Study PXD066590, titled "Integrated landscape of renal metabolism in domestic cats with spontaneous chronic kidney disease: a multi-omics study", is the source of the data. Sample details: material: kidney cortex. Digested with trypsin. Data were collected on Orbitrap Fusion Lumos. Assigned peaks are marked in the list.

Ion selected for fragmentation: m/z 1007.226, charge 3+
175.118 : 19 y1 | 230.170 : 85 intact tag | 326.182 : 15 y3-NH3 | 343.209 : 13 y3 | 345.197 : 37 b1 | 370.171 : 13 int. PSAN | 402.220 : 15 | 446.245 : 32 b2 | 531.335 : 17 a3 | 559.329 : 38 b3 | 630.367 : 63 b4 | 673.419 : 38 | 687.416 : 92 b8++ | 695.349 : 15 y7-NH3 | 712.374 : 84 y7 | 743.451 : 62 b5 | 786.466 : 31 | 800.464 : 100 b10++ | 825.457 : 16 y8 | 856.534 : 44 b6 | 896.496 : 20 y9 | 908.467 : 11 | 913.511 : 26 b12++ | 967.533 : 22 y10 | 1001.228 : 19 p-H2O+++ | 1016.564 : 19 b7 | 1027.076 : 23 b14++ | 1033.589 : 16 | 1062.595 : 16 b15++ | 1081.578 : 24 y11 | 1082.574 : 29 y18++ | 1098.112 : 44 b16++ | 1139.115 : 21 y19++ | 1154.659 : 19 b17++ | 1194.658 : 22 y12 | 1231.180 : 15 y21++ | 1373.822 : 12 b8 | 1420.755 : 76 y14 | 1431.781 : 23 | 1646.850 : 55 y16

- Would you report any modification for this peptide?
  Yes. Mods: a TMT 6/10/11-plex tag on the N-terminus, carbamidomethylation on C7 and a TMT 6/10/11-plex tag on K8.

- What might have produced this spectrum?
  1) [+229.1629]-DTIALLC[+57.0215]K[+229.1629]PEPELNAAIPSANPAR (high)

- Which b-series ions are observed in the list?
  b1, b2, b3, b4, b5, b6, b7, b8, b10, b12, b14, b15, b16 and b17.